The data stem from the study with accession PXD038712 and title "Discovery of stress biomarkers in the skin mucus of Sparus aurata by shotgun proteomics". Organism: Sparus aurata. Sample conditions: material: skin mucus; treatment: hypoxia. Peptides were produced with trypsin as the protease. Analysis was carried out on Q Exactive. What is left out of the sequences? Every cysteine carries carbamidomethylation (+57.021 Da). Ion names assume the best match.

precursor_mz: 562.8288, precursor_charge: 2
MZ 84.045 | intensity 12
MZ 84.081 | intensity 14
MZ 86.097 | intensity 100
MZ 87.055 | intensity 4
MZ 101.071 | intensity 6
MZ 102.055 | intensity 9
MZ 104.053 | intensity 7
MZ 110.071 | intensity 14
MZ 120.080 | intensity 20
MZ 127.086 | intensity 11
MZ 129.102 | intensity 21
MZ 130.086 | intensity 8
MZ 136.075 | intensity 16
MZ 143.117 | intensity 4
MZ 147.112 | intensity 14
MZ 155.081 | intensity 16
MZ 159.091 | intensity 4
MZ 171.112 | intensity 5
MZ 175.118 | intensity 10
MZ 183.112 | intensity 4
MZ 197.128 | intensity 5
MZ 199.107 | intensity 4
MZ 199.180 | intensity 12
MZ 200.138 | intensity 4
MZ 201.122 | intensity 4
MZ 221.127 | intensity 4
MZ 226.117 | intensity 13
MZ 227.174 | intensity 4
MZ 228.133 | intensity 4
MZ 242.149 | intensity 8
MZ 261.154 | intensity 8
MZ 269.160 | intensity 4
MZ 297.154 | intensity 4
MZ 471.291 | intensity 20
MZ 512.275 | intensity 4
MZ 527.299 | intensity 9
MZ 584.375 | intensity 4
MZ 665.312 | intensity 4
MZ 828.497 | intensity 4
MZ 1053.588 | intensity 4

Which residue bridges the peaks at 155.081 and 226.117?
The separation is 71.036, consistent with alanine (A) at residue mass 71.037.

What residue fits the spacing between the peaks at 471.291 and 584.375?
The gap amounts to 113.084; the matching residue is leucine or isoleucine (L/I) at residue mass 113.084.

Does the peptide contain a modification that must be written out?
The answer is no.

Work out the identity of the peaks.
147.112 y1 +K; 261.154 y2 +N; 471.291 y4 +PL; 584.375 y5 +L; 828.497 y7 +ML; 155.081 b2 +GP; 226.117 b3 +A; 297.154 b4 +A; 129.102 y1-H2O; 130.086 y1-NH3; 127.086 a2; 269.160 a4; 199.180 LL-CO internal; 200.138 LN-CO internal; 227.174 LL internal; 228.133 LN internal; 84.081 imm K-NH3; 86.097 imm L/I; 87.055 imm N; 104.053 imm M

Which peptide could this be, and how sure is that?
GPAAMLLPLNK - almost certain

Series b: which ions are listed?
b2, b3 and b4.